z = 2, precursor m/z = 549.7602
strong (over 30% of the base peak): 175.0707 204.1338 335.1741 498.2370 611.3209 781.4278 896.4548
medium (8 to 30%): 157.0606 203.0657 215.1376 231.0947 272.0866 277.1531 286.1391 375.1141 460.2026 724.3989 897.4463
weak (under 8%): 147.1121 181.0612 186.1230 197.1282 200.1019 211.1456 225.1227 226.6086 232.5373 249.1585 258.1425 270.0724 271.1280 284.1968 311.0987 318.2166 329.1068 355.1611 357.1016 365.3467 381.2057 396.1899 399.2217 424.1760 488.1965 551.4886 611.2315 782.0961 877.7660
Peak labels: [(147.1121, "y1"), (175.0707, "a2"), (186.1230, "y2-H2O"), (203.0657, "b2"), (204.1338, "y2"), (249.1585, "int. LY-CO"), (277.1531, "int. LY"), (284.1968, "int. GIL"), (286.1391, "int. DGI"), (335.1741, "y3"), (357.1016, "b4-H2O"), (375.1141, "b4"), (399.2217, "int. DGIL"), (460.2026, "a5"), (488.1965, "b5"), (498.2370, "y4"), (611.3209, "y5"), (724.3989, "y6"), (781.4278, "y7"), (896.4548, "y8")]
Assignment: S(fo)SDGILYMGK, probability 40%; alternatively SS(fo)DGILYMGK, probability 40%; alternatively (fo)-SSDGILYMGK, probability 5%
The doubt is over which residue is modified.
From protein: Serine/threonine-protein kinase/endoribonuclease IRE1 (ERN1, O75460)
Residues: 111-120
Precursor neutral mass: 1097.506 Da

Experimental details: Sample source (organism): Homo sapiens. Sample conditions: strain: LS174T; material: colon epithelial cell line. Digestion was done with trypsin. The measurements were made on Q Exactive. Charge deconvolution was applied to those fragments whose charge was readable.